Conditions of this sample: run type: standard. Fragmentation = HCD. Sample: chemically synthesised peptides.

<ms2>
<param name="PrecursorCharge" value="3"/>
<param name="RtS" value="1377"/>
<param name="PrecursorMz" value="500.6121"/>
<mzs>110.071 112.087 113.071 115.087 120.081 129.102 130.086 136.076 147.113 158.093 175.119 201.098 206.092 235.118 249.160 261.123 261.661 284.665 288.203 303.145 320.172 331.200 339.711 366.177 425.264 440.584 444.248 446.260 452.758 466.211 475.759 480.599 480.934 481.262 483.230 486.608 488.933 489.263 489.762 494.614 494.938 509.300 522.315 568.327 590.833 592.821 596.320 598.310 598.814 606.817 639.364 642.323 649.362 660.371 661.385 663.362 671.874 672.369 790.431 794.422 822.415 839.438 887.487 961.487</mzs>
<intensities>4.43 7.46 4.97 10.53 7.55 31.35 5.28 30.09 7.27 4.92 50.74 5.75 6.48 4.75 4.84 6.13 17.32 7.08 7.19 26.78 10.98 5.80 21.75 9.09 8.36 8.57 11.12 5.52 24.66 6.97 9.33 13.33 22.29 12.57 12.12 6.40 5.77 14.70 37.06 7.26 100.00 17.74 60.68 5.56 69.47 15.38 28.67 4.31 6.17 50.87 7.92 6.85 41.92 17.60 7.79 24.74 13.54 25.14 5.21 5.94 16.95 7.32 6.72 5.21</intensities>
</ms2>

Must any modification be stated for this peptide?
No reportable modification.

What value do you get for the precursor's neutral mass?
The m/z less the proton mass (1.00728), all multiplied by 3, is 1498.814 Da.

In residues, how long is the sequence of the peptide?
Residues: 11.

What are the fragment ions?
110.071 imm H, 112.087 imm R-NH3, 136.076 imm Y, 158.093 y1-NH3, 175.119 y1, 235.118 PH internal, 261.661 y4++, 288.203 y2, 303.145 b2-NH3, 320.172 b2, 331.200 y5-NH3++, 339.711 y5++, 425.264 y3, 444.248 y7-NH3++, 446.260 y10+++, 452.758 y7++, 466.211 b3-NH3, 483.230 b3, 489.762 b7++, 494.614 precursor-H2O+++, 494.938 precursor-NH3+++, 509.300 y8++, 522.315 y4, 568.327 a4, 590.833 y9++, 596.320 b4, 606.817 b9++, 660.371 y10-NH3++, 661.385 y5-NH3, 663.362 b10++, 790.431 y6-NH3, 794.422 a6, 822.415 b6, 887.487 y7-NH3, 961.487 b7-NH3

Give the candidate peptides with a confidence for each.
1. YRYLPERPHLR (99%)